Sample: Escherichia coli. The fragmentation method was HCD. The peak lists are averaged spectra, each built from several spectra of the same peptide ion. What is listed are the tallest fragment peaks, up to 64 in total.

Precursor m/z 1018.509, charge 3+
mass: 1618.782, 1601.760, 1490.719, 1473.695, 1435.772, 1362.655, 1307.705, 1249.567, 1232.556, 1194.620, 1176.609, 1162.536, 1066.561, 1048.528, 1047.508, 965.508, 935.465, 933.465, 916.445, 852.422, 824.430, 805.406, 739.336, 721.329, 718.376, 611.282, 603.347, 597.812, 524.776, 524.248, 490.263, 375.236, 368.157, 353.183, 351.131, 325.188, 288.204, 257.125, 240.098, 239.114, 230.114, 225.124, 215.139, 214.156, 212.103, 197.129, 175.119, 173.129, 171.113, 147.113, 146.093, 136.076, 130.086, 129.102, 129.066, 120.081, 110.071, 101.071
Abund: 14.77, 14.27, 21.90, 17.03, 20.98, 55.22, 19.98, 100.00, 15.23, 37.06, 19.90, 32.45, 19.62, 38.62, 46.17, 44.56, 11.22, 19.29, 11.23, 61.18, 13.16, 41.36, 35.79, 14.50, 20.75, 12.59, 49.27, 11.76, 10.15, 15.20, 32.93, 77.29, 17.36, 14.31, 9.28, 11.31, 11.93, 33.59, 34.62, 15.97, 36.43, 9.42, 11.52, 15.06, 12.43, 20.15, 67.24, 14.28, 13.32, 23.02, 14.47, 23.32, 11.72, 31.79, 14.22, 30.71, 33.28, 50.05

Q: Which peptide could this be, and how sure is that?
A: ISN[+0.9840]AHSQLLTQLQQQLSDNQSDIDSLR
Certainty: 99%

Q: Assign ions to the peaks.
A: 1249.567 y11; 375.236 y3; 175.119 y1; 852.422 b8; 1362.655 y12; 101.071 imm. Q; 603.347 y5; 1047.508 y9; 965.508 b9; 805.406 y7; 1048.528 y9 M+1; 1194.620 b11; 230.114 internal-TQ; 739.336 b7; 257.125 internal-QQ; 110.071 imm. H; 490.263 y4; 1162.536 y10; 1490.719 y13; 718.376 y6; 197.129 internal-LT-H2O; 1307.705 b12; 1176.609 b11-H2O; 1066.561 b10; 933.465 y8; 1473.695 y13-NH3; 524.248 b5; 1618.782 y14; 721.329 b7-H2O; 173.129 a2; 1601.760 y14-NH3; 824.430 a8; 611.282 b6; 212.103 internal-TQ-H2O; 288.204 y2; 597.812 b11^2+; 215.139 internal-LT; 916.445 y8-NH3; 524.776 b10-H2O^2+

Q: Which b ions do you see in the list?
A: b5, b6, b7, b8, b9, b10, b11 and b12.

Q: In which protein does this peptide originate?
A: Cell division coordinator CpoB (cpoB, P45955), residues 48 to 74.

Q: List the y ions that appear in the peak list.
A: y1, y2, y3, y4, y5, y6, y7, y8, y9, y10, y11, y12, y13 and y14.